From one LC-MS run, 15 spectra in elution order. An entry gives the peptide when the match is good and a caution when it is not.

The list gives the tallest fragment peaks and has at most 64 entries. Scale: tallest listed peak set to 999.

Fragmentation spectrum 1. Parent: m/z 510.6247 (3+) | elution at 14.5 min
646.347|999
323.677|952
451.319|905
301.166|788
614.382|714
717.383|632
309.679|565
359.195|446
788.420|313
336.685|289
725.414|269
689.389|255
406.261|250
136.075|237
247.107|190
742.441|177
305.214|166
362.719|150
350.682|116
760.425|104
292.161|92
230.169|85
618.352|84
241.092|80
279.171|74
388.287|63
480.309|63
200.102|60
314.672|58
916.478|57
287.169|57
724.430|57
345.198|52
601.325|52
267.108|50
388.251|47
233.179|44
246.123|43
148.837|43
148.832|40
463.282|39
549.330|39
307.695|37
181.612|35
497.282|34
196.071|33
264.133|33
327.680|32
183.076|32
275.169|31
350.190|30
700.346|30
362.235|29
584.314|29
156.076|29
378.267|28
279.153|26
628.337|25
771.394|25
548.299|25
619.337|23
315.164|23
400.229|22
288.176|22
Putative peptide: no confident match

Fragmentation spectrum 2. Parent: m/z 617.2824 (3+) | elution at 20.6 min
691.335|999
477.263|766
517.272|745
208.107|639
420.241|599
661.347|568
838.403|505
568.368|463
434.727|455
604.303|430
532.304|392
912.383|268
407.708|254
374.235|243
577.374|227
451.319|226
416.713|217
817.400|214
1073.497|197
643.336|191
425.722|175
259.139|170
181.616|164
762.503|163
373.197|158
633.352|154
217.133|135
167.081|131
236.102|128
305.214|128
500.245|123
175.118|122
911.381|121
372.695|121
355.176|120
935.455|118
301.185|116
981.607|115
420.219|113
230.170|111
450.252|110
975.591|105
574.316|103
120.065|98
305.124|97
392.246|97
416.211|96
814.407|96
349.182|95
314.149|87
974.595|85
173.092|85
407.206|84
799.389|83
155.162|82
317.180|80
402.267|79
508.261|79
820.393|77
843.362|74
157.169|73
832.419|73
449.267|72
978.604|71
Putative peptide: [TMTpro]-N[Deamidated]GPS[Phospho]SSPFSSPASSR
Match confidence: fairly high
Theoretical neutral mass: 1848.8216 Da
What each peak is:
ion	m/z
y1	175.118
y5^2	259.139
cleaved tag	305.214
y3	349.182
a1	392.246
y4	420.219
b1	420.241
a2	449.267
b2	477.263
y5-NH3	500.245
y5	517.272
b3	574.316
y6	604.303
b4-H3PO4	643.336
y7	691.335
b6-H3PO4	817.400
y8-H2O	820.393
y8	838.403
y9	935.455

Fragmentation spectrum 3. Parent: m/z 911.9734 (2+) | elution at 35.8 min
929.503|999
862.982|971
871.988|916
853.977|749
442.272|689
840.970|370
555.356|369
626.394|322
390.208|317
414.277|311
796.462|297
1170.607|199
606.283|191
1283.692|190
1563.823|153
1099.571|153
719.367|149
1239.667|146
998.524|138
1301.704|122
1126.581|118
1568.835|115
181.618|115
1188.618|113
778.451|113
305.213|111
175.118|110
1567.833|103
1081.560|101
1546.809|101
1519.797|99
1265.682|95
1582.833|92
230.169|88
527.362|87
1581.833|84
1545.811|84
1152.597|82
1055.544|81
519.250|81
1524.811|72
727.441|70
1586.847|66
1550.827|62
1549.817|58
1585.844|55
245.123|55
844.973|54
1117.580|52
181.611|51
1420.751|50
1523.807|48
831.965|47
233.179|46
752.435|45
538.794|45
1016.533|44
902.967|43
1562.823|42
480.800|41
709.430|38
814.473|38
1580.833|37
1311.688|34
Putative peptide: [TMTpro]-HLATS[Phospho]PILSEGASR
Match confidence: high
Theoretical neutral mass: 1821.9311 Da | Source protein: Phosphatidate phosphatase LPIN1 (LPIN1, Q14693)
What each peak is:
ion	m/z
y1	175.118
y2-NH3	245.123
cleaved tag	305.213
y4	390.208
a1	414.277
b1	442.272
y5	519.250
a2	527.362
b2	555.356
y6	606.283
b3	626.394
b4-H2O	709.430
y7	719.367
b4	727.441
b5-H3PO4	796.462
prec-H3PO4^2	862.982
prec-H2O^2	902.967
y9	929.503
y10-H3PO4	998.524
y11-H3PO4	1099.571
y12-H3PO4	1170.607
y13-H3PO4	1283.692

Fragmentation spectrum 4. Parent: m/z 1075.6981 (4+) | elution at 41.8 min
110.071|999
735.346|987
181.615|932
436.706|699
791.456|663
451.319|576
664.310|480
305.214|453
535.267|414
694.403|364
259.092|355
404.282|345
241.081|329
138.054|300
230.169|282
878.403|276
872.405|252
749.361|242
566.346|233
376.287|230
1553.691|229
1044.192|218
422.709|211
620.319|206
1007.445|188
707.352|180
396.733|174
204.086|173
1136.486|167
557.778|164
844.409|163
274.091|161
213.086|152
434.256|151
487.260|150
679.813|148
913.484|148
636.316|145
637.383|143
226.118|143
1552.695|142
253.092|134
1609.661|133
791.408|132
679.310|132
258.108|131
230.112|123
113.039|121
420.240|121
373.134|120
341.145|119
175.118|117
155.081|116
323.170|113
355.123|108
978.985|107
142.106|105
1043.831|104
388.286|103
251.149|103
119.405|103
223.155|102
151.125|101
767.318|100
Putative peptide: [TMTpro]-DDEAHLQEDQGEEEC[Carbamidomethyl]FHDC[Carbamidomethyl]S[Phospho]ASFEEEPGADK[TMTpro] picked at isotope +1
Match confidence: low
Could also be: [TMTpro]-DDEAHLQEDQGEEEC[Carbamidomethyl]FHDC[Carbamidomethyl]SAS[Phospho]FEEEPGADK[TMTpro] picked at isotope +1 - low
Positional isomers that this scan does not fully resolve.
Source protein: Tetratricopeptide repeat protein 1 (TTC1, Q99614)
What each peak is, taking the likeliest candidate:
ion	m/z
Imm-H	110.071
internal PG	155.081
internal HL-CO	223.155
internal PGA	226.118
internal QE-CO	230.112
internal EE-H2O	241.081
internal HL	251.149
internal HD	253.092
internal QE	258.108
internal EE	259.092
cleaved tag	305.214
internal PGAD	341.145
internal QED-H2O	355.123
internal QED	373.134
b1	420.240
b5^2	436.706
y1	451.319
b2	535.267
y2	566.346
a3	636.316
y3	637.383
b3	664.310
b9^2	679.310
b9^2 isotope	679.813
y4	694.403
a4	707.352
b4	735.346
y5	791.456
a5	844.409
b5	872.405
y17-H3PO4^2	1136.486

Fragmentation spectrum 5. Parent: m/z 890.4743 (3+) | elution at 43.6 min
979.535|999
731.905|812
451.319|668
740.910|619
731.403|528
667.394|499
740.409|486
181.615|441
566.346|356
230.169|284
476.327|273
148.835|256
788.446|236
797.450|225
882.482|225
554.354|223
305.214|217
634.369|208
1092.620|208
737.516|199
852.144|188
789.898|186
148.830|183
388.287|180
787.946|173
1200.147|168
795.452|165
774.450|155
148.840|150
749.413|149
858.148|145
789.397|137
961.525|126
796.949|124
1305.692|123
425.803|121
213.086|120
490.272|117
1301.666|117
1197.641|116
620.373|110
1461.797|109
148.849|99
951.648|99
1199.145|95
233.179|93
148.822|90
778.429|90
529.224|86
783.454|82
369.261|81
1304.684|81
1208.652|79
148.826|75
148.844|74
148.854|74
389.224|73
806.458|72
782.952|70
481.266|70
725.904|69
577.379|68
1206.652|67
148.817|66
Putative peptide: [TMTpro]-K[TMTpro]LTSS[Phospho]C[Carbamidomethyl]PDLPSQTDK[TMTpro]
Match confidence: low
Could also be: [TMTpro]-K[TMTpro]LTS[Phospho]SC[Carbamidomethyl]PDLPSQTDK[TMTpro] - low
Positional isomers that this scan does not fully resolve.
Source protein: Syntaxin-17 (STX17, P56962)
What each peak is, taking the likeliest candidate:
ion	m/z
internal PD	213.086
cleaved tag	305.214
b1^2	369.261
y4-H2O^2	389.224
b2^2	425.803
y1	451.319
b3^2	476.327
y6-H2O^2	481.266
y6^2	490.272
internal PSQTD	529.224
b5-H3PO4^2	554.354
y2	566.346
b6-H3PO4^2	634.369
y3	667.394
b1	737.516
b8-H3PO4^2	740.409
b8-H3PO4^2 isotope	740.910
y4-NH3	778.429
b8^2	789.397
b8^2 isotope	789.898
y4	795.452
b9-H3PO4^2	796.949
b9-H3PO4^2 isotope	797.450
y5	882.482
b3	951.648
y6-H2O	961.525
y6	979.535
y7	1092.620

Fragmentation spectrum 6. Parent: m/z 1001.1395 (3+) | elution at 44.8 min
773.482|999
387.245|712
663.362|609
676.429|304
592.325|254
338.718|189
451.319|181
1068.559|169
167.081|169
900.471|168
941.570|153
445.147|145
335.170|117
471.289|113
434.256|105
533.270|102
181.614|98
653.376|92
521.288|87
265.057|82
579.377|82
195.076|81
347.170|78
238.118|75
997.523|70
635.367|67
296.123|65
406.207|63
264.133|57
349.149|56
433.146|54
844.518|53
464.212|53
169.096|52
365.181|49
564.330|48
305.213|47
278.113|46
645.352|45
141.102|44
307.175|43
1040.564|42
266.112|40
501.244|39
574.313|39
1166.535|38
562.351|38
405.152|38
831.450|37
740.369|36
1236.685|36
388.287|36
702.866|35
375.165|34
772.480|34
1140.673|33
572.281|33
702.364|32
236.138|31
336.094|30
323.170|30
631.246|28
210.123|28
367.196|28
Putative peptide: [TMTpro]-ESAAPAS[Phospho]PAPS[Phospho]PAPS[Phospho]PTPAPPQK[TMTpro]
Match confidence: low
Could also be: [TMTpro]-ESAAPAS[Phospho]PAPS[Phospho]PAPSPT[Phospho]PAPPQK[TMTpro] - low
Positional isomers that this scan does not fully resolve.
Source protein: MAP7 domain-containing protein 1 (MAP7D1, Q3KQU3)
What each peak is, taking the likeliest candidate:
ion	m/z
internal AP-CO	141.102
internal AP	169.096
internal S[Phospho]P	265.057
cleaved tag	305.213
internal PPQ	323.170
internal PAS[Phospho]	336.094
y3^2	338.718
internal PTPA	367.196
y4^2	387.245
internal PAS[Phospho]P	433.146
b1	434.256
y1	451.319
y6^2	471.289
b2	521.288
y2-NH3	562.351
a3	564.330
b3-H2O	574.313
y2	579.377
b3	592.325
internal PAPS[Phospho]PT	631.246
a4	635.367
b4-H2O	645.352
y10-H3PO4^2	653.376
b4	663.362
y3	676.429
y10^2	702.364
y10^2 isotope	702.866
y4	773.482
b6	831.450
y5	844.518
b7-H3PO4	900.471
y6	941.570
b8-H3PO4	997.523
b9-H3PO4	1068.559
b9	1166.535

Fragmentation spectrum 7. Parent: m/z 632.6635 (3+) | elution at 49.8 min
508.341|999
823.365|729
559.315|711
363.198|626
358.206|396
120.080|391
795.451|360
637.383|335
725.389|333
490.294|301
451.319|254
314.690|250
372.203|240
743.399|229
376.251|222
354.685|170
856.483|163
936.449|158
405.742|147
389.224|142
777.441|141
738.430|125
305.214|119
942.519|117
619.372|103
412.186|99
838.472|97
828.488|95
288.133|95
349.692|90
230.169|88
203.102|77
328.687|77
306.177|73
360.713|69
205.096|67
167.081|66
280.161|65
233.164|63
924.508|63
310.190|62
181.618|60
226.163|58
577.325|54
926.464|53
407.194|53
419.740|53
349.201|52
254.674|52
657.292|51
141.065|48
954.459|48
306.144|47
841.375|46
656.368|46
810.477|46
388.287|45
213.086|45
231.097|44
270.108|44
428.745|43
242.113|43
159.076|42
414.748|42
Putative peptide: [TMTpro]-ANS[Phospho]PSLFGTEGK[TMTpro]
Match confidence: high
Theoretical neutral mass: 1894.9687 Da | Source protein: SH3 domain-containing kinase-binding protein 1 (SH3KBP1, Q96B97)
What each peak is:
ion	m/z
Imm-F	120.080
internal GT-H2O	141.065
internal GT	159.076
internal TE-CO	203.102
internal FG	205.096
internal TE-H2O	213.086
y1^2	226.163
internal TE	231.097
y2^2	254.674
internal FGT-H2O	288.133
cleaved tag	305.214
internal FGT	306.144
y3-H2O^2	310.190
y4-H2O^2	360.713
b1	376.251
y5-H2O^2	389.224
y1	451.319
b2	490.294
y2	508.341
b3-H3PO4	559.315
y3-H2O	619.372
y3	637.383
b4-H3PO4	656.368
b3	657.292
y4	738.430
b5-H3PO4	743.399
y5-H2O	777.441
y5	795.451
b5-H2O	823.365
b5	841.375
b6-H3PO4	856.483
y6-H2O	924.508
a6	926.464
b6-H2O	936.449
y6	942.519
b6	954.459

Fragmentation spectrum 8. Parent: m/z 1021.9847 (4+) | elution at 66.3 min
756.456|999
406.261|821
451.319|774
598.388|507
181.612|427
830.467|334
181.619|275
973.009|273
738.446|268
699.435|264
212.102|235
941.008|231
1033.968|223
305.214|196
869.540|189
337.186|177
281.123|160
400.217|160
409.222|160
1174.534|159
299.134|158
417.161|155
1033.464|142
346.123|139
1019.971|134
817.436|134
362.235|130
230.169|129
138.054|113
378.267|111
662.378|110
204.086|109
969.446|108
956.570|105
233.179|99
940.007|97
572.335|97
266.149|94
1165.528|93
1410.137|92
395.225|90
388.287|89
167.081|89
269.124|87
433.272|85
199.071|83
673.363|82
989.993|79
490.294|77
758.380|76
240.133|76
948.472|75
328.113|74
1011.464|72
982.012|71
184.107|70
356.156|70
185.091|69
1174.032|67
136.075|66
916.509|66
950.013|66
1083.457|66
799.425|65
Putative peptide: [TMTpro]-TPS[Phospho]SGTMSSADDLDEREPPSPSETGPNSLGTFK[TMTpro] picked at isotope +2
Match confidence: low
Could also be: [TMTpro]-TPSS[Phospho]GTMSSADDLDEREPPSPSETGPNSLGTFK[TMTpro] picked at isotope +2 - very low; [TMTpro]-TPSSGT[Phospho]MSSADDLDEREPPSPSETGPNSLGTFK[TMTpro] picked at isotope +2 - very low
Positional isomers that this scan does not fully resolve.
Source protein: Rho GTPase-activating protein 29 (ARHGAP29, Q52LW3)
What each peak is, taking the likeliest candidate:
ion	m/z
internal PS-H2O	167.081
internal PN-CO	184.107
internal PS	185.091
internal PN	212.102
internal GPN	269.124
internal PNS-H2O	281.123
internal PNS	299.134
cleaved tag	305.214
internal GPNS	356.156
a1	378.267
b1	406.261
y1	451.319
b3-H3PO4	572.335
y2	598.388
y3	699.435
y4-H2O	738.446
y4	756.456
b6-H3PO4	817.436
y5	869.540
b7-H3PO4	948.472
y6	956.570
b17-H3PO4^2	1033.464
b17-H3PO4^2 isotope	1033.968
b20-H3PO4^2	1174.032
b20-H3PO4^2 isotope	1174.534

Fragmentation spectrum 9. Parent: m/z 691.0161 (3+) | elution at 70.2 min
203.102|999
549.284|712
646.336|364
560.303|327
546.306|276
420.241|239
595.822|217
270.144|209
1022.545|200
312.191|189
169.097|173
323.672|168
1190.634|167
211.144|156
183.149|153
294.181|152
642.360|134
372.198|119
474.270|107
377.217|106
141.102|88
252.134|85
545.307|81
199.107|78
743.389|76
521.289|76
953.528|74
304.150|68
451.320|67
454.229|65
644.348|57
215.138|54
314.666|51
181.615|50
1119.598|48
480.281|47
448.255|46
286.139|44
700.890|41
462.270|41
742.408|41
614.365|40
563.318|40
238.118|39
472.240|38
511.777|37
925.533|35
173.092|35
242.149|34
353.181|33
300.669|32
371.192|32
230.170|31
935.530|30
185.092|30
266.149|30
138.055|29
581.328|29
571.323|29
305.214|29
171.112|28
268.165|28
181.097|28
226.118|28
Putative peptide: [TMTpro]-DEPPPLS[Phospho]PAPLTPATPS
Match confidence: high
Theoretical neutral mass: 2070.0247 Da | Source protein: E3 ubiquitin-protein ligase HUWE1 (HUWE1, Q7Z6Z7)
What each peak is:
ion	m/z
internal PA-CO	141.102
internal PA	169.097
internal TP-CO	171.112
internal AT	173.092
internal TP-H2O	181.097
internal PL-CO	183.149
y2-H2O	185.092
internal TP	199.107
y2	203.102
internal PL	211.144
internal LT	215.138
internal TPA-H2O	252.134
internal PAP	266.149
internal TPA	270.144
y3-H2O	286.139
internal PLT-H2O	294.181
y3	304.150
cleaved tag	305.214
internal PLT	312.191
internal TPAT	371.192
b1	420.241
y5-H2O	454.229
y5	472.240
internal PAPLT	480.281
a2	521.289
b2	549.284
internal PLTPAT	581.328
b3	646.336
b4	743.389
a6	925.533
b6	953.528
b7-H3PO4	1022.545
b8-H3PO4	1119.598
b9-H3PO4	1190.634

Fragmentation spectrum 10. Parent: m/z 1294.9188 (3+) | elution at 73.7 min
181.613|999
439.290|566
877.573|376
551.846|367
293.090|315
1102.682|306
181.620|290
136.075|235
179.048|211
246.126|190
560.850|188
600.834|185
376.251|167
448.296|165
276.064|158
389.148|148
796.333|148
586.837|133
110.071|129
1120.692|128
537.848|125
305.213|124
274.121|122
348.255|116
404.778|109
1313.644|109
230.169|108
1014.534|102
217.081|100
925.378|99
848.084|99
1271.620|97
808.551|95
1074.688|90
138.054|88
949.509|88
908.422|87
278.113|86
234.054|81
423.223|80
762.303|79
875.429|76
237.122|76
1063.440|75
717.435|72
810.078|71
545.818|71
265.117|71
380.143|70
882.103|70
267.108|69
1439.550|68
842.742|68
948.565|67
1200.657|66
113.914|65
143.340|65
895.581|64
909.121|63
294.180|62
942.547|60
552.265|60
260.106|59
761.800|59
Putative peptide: [TMTpro]-AK[TMTpro]S[Phospho]PQPPVEEEDEHFDDTVVC[Carbamidomethyl]LDTYNC[Carbamidomethyl]
Match confidence: fairly high
Theoretical neutral mass: 3881.7298 Da | Source protein: Heterogeneous nuclear ribonucleoprotein U (HNRNPU, Q00839)
What each peak is:
ion	m/z
Imm-H	110.071
Imm-Y	136.075
y1	179.048
y2-NH3	276.064
y2	293.090
internal PPV	294.180
cleaved tag	305.213
a1	348.255
b1	376.251
internal DTY	380.143
internal C[Carbamidomethyl]LD	389.148
b2^2	404.778
internal PPVE	423.223
b3-H3PO4^2	439.290
b5-H3PO4^2	551.846
internal PPVEE	552.265
b5^2	600.834
b2	808.551
b3-H3PO4	877.573
b12-H3PO4^2	949.509
b5-H3PO4	1102.682
b5	1200.657

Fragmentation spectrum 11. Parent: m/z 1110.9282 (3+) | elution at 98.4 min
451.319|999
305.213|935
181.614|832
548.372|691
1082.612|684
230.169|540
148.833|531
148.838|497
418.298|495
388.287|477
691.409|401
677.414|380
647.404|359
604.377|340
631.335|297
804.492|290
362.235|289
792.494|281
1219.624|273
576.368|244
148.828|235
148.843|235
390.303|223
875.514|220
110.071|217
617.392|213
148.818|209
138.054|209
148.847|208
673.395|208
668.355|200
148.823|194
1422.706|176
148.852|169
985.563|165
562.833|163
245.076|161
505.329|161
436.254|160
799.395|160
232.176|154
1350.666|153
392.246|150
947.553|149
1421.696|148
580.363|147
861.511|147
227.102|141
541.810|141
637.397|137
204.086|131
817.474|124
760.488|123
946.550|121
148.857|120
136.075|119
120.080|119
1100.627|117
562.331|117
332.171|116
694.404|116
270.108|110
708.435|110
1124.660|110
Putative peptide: [TMTpro]-LWSLGQDDMAIPSK[TMTpro]PPAAS[Phospho]PEK[TMTpro]
Match confidence: high
Theoretical neutral mass: 3329.7553 Da | Source protein: DENN domain-containing protein 1A (DENND1A, Q8TEH3)
What each peak is:
ion	m/z
cleaved tag	305.213
a1	390.303
b1	418.298
y1	451.319
y8-H3PO4^2	541.810
y2	580.363
b2	604.377
internal PSK[TMTpro]	617.392
b3-H2O	673.395
y3	677.414
b3	691.409
b4	804.492
y5-H3PO4	817.474
b5	861.511
y7-H3PO4	985.563
y8-H3PO4	1082.612
b8	1219.624
b9	1350.666
b10	1421.696
b10 isotope	1422.706

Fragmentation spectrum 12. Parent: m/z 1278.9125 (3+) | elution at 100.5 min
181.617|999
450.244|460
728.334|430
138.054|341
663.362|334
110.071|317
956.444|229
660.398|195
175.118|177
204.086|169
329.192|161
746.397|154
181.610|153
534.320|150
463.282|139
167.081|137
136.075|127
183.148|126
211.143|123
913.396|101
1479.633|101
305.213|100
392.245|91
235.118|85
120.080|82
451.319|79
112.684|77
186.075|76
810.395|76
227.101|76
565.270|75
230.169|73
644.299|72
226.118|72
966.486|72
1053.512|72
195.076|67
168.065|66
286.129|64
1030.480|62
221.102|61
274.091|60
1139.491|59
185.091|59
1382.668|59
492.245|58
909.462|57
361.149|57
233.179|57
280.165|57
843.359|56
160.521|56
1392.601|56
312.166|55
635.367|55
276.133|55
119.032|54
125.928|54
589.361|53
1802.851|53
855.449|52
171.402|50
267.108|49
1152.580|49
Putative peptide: [TMTpro]-SAAEM[Oxidation]YGS[Phospho]VTEHPSPSPLLSSSFDLDYDFQR picked at isotope +1
Match confidence: very low
Could also be: [TMTpro]-SAAEM[Oxidation]YGSVTEHPSPS[Phospho]PLLSSSFDLDYDFQR picked at isotope +1 - very low; [TMTpro]-SAAEM[Oxidation]YGSVTEHPS[Phospho]PSPLLSSSFDLDYDFQR picked at isotope +1 - very low; [TMTpro]-SAAEM[Oxidation]YGSVT[Phospho]EHPSPSPLLSSSFDLDYDFQR picked at isotope +1 - very low
Positional isomers that this scan does not fully resolve.
Source protein: Heterogeneous nuclear ribonucleoproteins C1/C2 (HNRNPC, P07910)
What each peak is, taking the likeliest candidate:
ion	m/z
Imm-H	110.071
Imm-F	120.080
Imm-Y	136.075
y1	175.118
cleaved tag	305.213
b1	392.245
y3	450.244
b2	463.282
b3	534.320
y4	565.270
a4	635.367
b4	663.362
y5	728.334
b5-CH4SO	746.397
b5	810.395
y6	843.359
b6-CH4SO	909.462
y7	956.444
b7-CH4SO	966.486
b7	1030.480
y11	1392.601
y12	1479.633
y15	1802.851

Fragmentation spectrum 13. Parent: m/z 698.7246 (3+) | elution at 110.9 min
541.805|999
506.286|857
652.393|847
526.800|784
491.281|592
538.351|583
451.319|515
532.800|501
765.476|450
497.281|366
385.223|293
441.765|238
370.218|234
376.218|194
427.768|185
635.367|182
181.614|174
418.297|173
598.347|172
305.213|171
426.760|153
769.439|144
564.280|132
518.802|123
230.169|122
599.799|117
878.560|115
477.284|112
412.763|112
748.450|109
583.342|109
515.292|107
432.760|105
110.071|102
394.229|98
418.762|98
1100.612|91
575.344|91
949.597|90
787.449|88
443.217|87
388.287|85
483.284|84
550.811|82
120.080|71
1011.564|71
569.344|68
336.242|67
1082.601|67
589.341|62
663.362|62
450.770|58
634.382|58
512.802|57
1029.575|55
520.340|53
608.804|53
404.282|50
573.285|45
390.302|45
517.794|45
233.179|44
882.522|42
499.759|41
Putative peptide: unidentified

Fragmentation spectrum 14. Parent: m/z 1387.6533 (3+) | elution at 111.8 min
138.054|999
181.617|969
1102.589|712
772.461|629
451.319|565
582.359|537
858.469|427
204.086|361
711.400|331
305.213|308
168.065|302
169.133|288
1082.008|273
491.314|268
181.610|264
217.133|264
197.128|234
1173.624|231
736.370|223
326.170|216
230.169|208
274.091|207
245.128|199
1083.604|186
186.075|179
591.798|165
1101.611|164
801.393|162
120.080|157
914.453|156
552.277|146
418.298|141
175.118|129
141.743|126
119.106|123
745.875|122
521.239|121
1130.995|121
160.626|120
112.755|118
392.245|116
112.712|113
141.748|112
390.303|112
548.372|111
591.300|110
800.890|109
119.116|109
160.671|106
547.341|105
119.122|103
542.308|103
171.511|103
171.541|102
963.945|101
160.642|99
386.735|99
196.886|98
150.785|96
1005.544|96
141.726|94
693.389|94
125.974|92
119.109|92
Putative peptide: [TMTpro]-LERS[Phospho]PVDESGDEVQYGDVPVEN[Deamidated]GMAPFFEMK[TMTpro]
Match confidence: medium
Could also be: [TMTpro]-LERS[Phospho]PVDESGDEVQYGDVPVENGMAPFFEMK[TMTpro] picked at isotope +1 - very low
The extra dalton could be deamidation or an isotope peak.
Source protein: Palladin (PALLD, Q8WX93)
What each peak is, taking the likeliest candidate:
ion	m/z
Imm-F	120.080
cleaved tag	305.213
internal PVE	326.170
b4-H3PO4^2	386.735
a1	390.303
b1	418.298
y1	451.319
internal PFFE	521.239
b7-H3PO4^2	542.308
b2	547.341
y2	582.359
b7^2	591.300
y3-H2O	693.389
y3	711.400
b11-H3PO4^2	736.370
b4-H3PO4	772.461
b12-H3PO4^2	800.890
b12-H3PO4^2 isotope	801.393
y4	858.469
b14-H3PO4^2	914.453
y5	1005.544
b17-H3PO4^2	1082.008
b7-H3PO4	1083.604
y6	1102.589
b17^2	1130.995
y7	1173.624

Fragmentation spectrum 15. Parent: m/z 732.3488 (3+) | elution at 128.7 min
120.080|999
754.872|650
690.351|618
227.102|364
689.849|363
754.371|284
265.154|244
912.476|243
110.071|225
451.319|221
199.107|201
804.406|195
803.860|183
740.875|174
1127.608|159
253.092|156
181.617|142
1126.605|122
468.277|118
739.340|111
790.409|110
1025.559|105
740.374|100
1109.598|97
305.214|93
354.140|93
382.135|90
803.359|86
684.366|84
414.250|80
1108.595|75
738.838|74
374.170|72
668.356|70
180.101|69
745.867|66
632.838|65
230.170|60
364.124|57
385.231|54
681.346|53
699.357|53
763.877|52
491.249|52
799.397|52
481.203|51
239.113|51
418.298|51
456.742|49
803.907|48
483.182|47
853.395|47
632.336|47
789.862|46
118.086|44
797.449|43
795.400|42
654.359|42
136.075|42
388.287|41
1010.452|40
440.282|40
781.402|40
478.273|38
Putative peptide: [TMTpro]-YFS[Phospho]LDLTHDEVPEFV
Match confidence: high
Theoretical neutral mass: 2194.0196 Da | Source protein: FERM domain-containing protein 6 (FRMD6, Q96NE9)
What each peak is:
ion	m/z
Imm-H	110.071
y1	118.086
Imm-F	120.080
Imm-Y	136.075
y2	265.154
cleaved tag	305.214
internal THD	354.140
internal HDE-H2O	364.124
internal PEF	374.170
internal HDE	382.135
a1	440.282
b1	468.277
internal HDEV	481.203
internal THDE	483.182
y4	491.249
b8-H3PO4^2	632.336
b8-H3PO4^2 isotope	632.838
b3-H3PO4	684.366
b9-H3PO4^2	689.849
b9^2	738.838
b9^2 isotope	739.340
b10-H3PO4^2	754.371
b4-H3PO4	797.449
b10^2	803.359
b11-H3PO4^2	803.907
b5-H3PO4	912.476
b5	1010.452
b6-H3PO4	1025.559
b7-H3PO4	1126.605
b7-H3PO4 isotope	1127.608

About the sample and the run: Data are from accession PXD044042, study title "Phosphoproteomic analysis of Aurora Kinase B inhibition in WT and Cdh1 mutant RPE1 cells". Taxonomy: Homo sapiens. The digest was prepared with trypsin. Instrument: Orbitrap Eclipse (fragmentation by HCD).